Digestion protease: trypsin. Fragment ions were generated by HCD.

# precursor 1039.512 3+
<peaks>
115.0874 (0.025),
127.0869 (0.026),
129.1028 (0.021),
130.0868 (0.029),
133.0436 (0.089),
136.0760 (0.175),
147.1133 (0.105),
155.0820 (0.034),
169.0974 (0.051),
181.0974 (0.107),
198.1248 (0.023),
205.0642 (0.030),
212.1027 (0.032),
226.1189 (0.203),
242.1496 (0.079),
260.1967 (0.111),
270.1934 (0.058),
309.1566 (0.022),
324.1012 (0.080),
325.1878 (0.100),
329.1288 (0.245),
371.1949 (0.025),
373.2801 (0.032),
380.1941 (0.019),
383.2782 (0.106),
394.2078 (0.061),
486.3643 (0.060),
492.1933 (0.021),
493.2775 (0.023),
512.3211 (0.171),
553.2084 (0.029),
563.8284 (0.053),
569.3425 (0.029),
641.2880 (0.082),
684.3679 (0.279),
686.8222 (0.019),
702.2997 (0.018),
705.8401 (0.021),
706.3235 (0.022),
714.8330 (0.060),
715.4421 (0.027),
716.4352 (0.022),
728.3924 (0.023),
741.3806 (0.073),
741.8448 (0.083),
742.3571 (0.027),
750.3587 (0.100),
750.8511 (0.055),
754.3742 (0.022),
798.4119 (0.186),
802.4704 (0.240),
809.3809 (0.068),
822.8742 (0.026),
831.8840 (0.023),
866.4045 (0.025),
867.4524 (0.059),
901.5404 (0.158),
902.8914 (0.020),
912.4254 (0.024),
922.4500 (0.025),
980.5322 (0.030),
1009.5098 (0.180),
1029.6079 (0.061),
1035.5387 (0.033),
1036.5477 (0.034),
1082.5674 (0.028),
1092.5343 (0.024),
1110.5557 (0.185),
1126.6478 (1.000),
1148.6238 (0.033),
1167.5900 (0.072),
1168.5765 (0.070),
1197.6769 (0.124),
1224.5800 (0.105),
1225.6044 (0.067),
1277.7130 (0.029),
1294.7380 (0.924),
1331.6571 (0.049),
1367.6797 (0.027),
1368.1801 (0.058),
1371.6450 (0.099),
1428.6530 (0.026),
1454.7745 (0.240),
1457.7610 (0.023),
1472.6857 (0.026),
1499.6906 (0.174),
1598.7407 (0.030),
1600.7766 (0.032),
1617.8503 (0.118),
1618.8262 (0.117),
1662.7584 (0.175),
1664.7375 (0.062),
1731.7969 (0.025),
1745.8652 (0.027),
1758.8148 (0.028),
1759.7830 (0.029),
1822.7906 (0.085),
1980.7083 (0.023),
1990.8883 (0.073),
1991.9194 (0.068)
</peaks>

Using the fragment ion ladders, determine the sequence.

Neutral precursor mass: 3115.514 Da, from m/z 1039.512 at charge 3+.

In the y series, reading runs from the C-terminus and begins at water plus a proton (19.018):
y1 147.1133: +128.0955 = K
y2 260.1967: +113.0834 = L/I
y3 373.2801: +113.0834 = L/I
y4 486.3643: +113.0842 = L/I
y6 715.4421: +229.0778 = tentatively D + N, order unknown
y7 802.4704: +87.0283 = S
y8 901.5404: +99.0700 = V
y9 1029.6079: +128.0675 = Q
y10 1126.6478: +97.0399 = P
y11 1197.6769: +71.0291 = A
y12 1294.7380: +97.0611 = P
y13 1454.7745: +160.0365 = C(+57.02)
y14 1617.8503: +163.0758 = Y
How far from the last y ion to MH+? 1498.67 = an open gap

The b series is read from the N-terminus and starts from a proton (1.007):
b2 270.1934: +269.1861 = tentatively L/I + R, order unknown
b3 383.2782: +113.0848 = L/I
b4 512.3211: +129.0429 = E
b5 569.3425: +57.0214 = G
b6 684.3679: +115.0254 = D
b7 741.3806: +57.0127 = G
b8 798.4119: +57.0313 = G
b10 1009.5098: +211.0979 = tentatively N + P, order unknown
b11 1110.5557: +101.0459 = T
b12 1167.5900: +57.0343 = G
b14 1371.6450: +204.0550 = tentatively G + M(+15.99), order unknown
b15 1428.6530: +57.0080 = G
b16 1499.6906: +71.0376 = A
b17 1662.7584: +163.0678 = Y
b18 1822.7906: +160.0322 = C(+57.02)
b20 1990.8883: +168.0977 = tentatively A + P, order unknown

From these steps alone: [269.1861]LEGDGG[211.0979]TG[204.0550]GAYC(cam)PAPQVS[229.0778]LLLK. Mass does not tell L from I, so L stands for either.

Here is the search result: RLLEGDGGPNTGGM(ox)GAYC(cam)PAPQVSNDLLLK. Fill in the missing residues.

269.1861 Da is RL, whose residues add up to 269.185.
211.0979 Da is PN, whose residues add up to 211.096.
204.0550 Da is GM(ox), whose residues add up to 204.057.
229.0778 Da is ND, whose residues add up to 229.070.
Peptide mass: 3115.507 Da (calculated).

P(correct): 99%
Annotated peaks: y10 1126.6478 | y12 1294.7380 | b6 684.3679 | C(cam)PA internal 329.1288 | y13 1454.7745 | y7 802.4704 | PQ internal 226.1189 | b8 798.4119 | b11 1110.5557 | b10 1009.5098 | Imm-Y 136.0760 | b17 1662.7584 | b16 1499.6906 | b4 512.3211 | y8 901.5404 | y11 1197.6769 | y14 1617.8503 | y2 260.1967 | b3 383.2782 | y1 147.1133 | PQV internal 325.1878 | b16++ 750.3587 | b14 1371.6450 | Imm-C(cam) 133.0436 | b18 1822.7906 | b16-NH3++ 741.8448 | PQVSND internal 641.2880 | YC(cam) internal 324.1012 | b7 741.3806 | b20 1990.8883 | b12 1167.5900 | PAPQ internal 394.2078 | y9 1029.6079 | b15++ 714.8330 | y4 486.3643 | b2 270.1934 | y10++ 563.8284 | PA internal 169.0974 | GP internal 155.0820 | PN internal 212.1027 | y3 373.2801 | GM(ox) internal 205.0642 | y12-NH3 1277.7130 | y1-NH3 130.0868 | b5 569.3425 | a11 1082.5674 | y6 715.4421 | b17-H2O++ 822.8742 | b2-NH3++ 127.0869 | b15 1428.6530 | b7++ 371.1949 | b11-H2O 1092.5343 | PQ-CO internal 198.1248 | b17++ 831.8840 | PAPQV internal 493.2775 | b15-NH3++ 706.3235 | AYC(cam)P internal 492.1933 | y1-H2O 129.1028 | b18-H2O++ 902.8914